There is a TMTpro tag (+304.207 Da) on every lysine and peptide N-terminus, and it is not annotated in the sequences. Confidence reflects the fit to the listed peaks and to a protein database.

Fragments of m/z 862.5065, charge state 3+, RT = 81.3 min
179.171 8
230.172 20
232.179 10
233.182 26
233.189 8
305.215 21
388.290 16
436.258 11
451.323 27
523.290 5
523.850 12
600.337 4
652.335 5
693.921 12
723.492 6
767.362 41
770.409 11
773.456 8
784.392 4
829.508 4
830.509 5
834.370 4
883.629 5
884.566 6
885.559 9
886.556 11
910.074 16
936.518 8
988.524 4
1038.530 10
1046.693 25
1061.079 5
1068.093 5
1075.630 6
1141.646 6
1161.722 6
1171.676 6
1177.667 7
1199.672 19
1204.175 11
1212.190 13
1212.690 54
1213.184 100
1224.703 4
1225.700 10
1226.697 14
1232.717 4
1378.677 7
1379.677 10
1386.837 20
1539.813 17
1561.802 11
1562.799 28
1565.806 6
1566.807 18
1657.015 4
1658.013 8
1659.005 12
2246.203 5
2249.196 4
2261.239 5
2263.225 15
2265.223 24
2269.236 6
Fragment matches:
- 305.215: whole tag
- 436.258: b1
- 451.323: y1
- 523.290: b2
- 523.850: y3^2
- 600.337: b5^2
- 652.335: b3
- 693.921: y6^2
- 767.362: b4
- 770.409: b8^2
- 773.456: int(DKPQ)
- 883.629: y2
- 910.074: y7^2
- 936.518: int(PQDYK)
- 1046.693: y3
- 1068.093: b10^2
- 1075.630: y10^2
- 1161.722: y4
- 1171.676: a5
- 1199.672: b5
- 1386.837: y6
- 1539.813: b8
Ranking:
#1 MSEDKPQDYKK: 99%
PTMs: only the fixed ones | Cleavages seen: 9 of 10 | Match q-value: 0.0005 | Protein's organism: Mus musculus | Neutral mass: 2584.498 Da | Stretches of unproven order: P6-Q7

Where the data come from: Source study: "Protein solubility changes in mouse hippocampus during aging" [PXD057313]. Origin (species): Mus musculus. Sample details: run type: fraction series; material: hippocampus; fraction: 6. Proteins were cut into peptides with trypsin. Fragmentation: HCD; instrument: Orbitrap Exploris 480.